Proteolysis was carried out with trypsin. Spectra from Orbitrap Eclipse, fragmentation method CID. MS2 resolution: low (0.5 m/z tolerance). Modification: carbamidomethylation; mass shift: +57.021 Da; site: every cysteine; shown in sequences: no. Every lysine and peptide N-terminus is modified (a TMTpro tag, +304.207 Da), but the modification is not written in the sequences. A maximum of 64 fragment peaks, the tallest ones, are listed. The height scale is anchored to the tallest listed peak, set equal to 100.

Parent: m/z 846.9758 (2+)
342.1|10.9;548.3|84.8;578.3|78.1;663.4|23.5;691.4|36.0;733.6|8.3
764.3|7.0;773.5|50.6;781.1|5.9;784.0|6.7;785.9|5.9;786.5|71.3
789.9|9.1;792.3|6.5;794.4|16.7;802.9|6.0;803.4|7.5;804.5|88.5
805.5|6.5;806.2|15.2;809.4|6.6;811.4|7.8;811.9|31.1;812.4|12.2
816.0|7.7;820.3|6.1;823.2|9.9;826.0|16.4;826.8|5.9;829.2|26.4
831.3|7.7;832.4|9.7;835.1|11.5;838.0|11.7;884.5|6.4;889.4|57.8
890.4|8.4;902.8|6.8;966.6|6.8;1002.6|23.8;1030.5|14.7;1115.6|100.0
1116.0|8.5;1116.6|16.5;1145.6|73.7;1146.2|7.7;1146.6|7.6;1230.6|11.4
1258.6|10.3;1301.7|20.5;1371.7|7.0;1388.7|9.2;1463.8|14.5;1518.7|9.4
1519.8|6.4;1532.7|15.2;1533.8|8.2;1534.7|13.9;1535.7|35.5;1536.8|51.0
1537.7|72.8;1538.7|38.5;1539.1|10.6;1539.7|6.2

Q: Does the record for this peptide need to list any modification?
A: No.

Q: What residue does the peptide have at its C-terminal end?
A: Arginine (R).

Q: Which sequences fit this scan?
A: {"SADLLPEDLIFR": "high"}

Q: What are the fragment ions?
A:
1115.6	y9+
804.5	b5+
548.3	y4+
578.3	b3+
1145.6	b8+
786.5	b5-H2O+
889.4	y7+
691.4	b4+
1002.6	y8+
663.4	y5+
1301.7	y11+
1030.5	b7+
838.0	precursor-H2O++
1230.6	y10+
1258.6	b9+
1518.7	b11+
890.4	y7+ iso1
1371.7	b10+
792.3	y6+
805.5	b5+ iso1
1519.8	b11+ iso1
884.5	b6-NH3+